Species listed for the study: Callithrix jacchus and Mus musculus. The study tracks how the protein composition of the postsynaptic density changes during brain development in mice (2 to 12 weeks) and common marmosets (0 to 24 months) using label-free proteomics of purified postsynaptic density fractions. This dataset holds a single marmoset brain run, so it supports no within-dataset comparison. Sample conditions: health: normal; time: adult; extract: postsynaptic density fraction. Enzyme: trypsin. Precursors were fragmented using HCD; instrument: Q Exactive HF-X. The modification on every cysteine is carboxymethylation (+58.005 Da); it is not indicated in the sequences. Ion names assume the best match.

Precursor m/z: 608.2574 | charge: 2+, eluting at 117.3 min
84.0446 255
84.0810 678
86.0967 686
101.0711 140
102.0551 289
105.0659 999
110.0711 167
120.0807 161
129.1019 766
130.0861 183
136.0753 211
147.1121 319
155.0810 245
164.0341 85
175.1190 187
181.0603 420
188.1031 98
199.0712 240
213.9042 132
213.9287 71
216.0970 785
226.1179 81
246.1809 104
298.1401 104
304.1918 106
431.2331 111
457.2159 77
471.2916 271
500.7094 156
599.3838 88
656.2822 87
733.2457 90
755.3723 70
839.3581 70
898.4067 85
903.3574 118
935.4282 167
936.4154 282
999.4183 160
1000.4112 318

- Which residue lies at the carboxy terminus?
  It is lysine (K).

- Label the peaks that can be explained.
  216.0970 is b2; 129.1019 is y1-H2O; 86.0967 is immonium L/I; 84.0810 is immonium K-NH3; 147.1121 is y1; 1000.4112 is y8; 936.4154 is y8-CH4SO; 84.0446 is immonium Q-NH3; 199.0712 is b2-NH3; 136.0753 is immonium Y; 130.0861 is y1-NH3; 500.7094 is y8^2; 101.0711 is immonium Q; 903.3574 is y7; 188.1031 is a2; 733.2457 is y5; 457.2159 is y3; 839.3581 is y7-CH4SO

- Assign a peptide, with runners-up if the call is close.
  * SQPGLCN(deam)M(ox)YK: near certain, 98%

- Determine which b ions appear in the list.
  b2.

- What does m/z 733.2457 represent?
  The m/z 733.2457 peak is y5, meaning the last 5 residues (CNMYK), charge 1+.